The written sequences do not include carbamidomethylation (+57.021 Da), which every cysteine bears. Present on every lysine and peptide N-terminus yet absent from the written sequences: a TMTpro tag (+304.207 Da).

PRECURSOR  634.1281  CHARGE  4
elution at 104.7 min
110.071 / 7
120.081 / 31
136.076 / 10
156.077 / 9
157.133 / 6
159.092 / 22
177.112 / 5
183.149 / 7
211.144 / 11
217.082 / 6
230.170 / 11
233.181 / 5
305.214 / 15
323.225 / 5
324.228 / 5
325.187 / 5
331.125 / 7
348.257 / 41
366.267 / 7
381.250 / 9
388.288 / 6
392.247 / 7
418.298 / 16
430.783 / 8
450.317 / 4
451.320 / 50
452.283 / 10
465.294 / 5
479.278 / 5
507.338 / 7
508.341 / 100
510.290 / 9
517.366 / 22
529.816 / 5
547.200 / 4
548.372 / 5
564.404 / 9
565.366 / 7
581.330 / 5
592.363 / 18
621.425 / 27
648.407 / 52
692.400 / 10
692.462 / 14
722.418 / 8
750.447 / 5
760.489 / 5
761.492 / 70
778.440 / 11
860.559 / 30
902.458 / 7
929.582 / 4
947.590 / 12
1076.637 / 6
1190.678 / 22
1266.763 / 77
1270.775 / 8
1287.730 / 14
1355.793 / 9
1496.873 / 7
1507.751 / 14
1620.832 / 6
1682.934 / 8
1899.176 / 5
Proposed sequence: IVMLVSENPLLADAAALGK
Conf.: 99%
Other possibilities: none found
Formula: C102[13C]14H199N23[15N]4O32S
Precursor mass error: -0.5 ppm
Explained intensity: 55%
Protein match: Ankyrin repeat and MYND domain containing 2 (Ankmy2, A0ABK0LW01)
Species: Rattus norvegicus
Order not shown by the fragments: L10-A15
Peak annotations: 451.320 y1, 508.341 y2, 621.425 y3, 692.462 y4, 418.298 b1, 517.366 b2, 648.407 b3, 761.492 b4, 860.559 b5, 947.590 b6, 1076.637 b7, 1190.678 b8, 1287.730 b9, 929.582 b6-18, 1496.873 b11-17, 1682.934 b13-17, 183.149 internal PL-28, 211.144 internal PL, 217.082 internal SE, 324.228 internal PLL, 325.187 internal NPL, 331.125 internal SEN, 510.290 internal PLLAD, 581.330 internal PLLADA, 305.214 tag ion

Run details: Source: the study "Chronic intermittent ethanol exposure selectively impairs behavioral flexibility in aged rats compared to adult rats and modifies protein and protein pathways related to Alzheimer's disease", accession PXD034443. The biological source of the sample is Rattus norvegicus. Cleavage enzyme: trypsin. Recorded on Q Exactive HF.